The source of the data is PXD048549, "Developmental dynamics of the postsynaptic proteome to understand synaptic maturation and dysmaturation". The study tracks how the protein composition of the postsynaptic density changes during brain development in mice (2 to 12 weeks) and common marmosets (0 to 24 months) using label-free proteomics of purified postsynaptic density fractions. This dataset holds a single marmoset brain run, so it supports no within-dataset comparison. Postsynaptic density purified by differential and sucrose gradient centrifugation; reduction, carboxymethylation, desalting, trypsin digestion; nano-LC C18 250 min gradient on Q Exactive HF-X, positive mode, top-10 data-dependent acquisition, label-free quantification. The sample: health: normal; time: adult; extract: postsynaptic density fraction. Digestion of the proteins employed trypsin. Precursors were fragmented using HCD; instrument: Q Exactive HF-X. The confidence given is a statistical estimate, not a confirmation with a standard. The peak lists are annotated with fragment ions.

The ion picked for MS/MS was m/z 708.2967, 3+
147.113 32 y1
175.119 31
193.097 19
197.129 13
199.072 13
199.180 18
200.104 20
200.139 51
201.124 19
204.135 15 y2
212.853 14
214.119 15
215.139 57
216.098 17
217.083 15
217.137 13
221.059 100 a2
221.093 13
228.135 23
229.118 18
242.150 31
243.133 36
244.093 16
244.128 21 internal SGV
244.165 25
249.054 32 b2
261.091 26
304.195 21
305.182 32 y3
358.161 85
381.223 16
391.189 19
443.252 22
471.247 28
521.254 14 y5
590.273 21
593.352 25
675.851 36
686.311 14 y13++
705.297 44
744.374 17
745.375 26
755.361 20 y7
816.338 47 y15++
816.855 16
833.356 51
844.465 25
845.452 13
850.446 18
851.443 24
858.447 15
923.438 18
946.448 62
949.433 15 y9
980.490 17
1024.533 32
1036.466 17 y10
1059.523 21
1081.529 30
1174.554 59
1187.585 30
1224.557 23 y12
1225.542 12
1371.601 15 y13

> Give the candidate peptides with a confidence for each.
{"SC[Carboxymethyl]SGVMEFSTSGHAYTDTGK": "99%"}
Another precursor seems to contribute: LEDLLQDAQDEK, 2+, precursor 708.85. Ions: b2 (243.133), b3 (358.161), b4 (471.247), y5 (590.273), y8 (946.448), y9 (1059.523), y10 (1174.554)